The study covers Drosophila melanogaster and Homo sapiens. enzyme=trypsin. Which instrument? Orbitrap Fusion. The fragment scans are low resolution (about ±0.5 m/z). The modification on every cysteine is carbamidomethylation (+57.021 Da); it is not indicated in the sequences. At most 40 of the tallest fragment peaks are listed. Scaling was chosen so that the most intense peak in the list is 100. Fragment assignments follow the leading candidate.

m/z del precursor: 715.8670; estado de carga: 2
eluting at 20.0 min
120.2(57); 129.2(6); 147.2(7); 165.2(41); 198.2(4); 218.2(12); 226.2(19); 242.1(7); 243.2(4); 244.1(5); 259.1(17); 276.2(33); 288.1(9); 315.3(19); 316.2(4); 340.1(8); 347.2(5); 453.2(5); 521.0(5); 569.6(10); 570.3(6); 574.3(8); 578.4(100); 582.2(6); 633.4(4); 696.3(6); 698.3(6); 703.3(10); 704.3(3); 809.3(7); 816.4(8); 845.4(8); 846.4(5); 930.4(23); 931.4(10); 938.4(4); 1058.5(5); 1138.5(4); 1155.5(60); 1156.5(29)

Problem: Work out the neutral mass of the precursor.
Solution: Neutral mass: 1429.719 Da; formula: (m/z − 1.00728) × 2.

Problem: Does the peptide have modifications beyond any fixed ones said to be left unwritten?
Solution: Nope.

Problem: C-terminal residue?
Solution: Lysine (K)

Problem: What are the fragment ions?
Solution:
147.2  y1+
218.2  y2+
347.2  y3+
574.3  y5+
703.3  y6+
816.4  y7+
930.4  y8+
1058.5  y9+
1155.5  y10+
578.4  y10++
276.2  b2+
129.2  y1-H2O+
1138.5  y10-NH3+
633.4  y11-H2O++
259.1  b2-NH3+
704.3  y6+ isotope
931.4  y8+ isotope
1156.5  y10+ isotope

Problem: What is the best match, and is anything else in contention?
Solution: FQPQNLENIEAK [99%]

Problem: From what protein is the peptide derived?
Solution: RNA polymerase II-associated factor 1 homolog (atms, Q9VN55, Drosophila melanogaster), residues 143 to 154.

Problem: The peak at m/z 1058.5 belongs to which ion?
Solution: m/z: 1058.5 | Ion: y9+ | Description: the last 9 residues (QNLENIEAK), charge 1+

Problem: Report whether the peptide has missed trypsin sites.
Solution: Zero missed sites.

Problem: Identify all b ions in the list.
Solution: b2.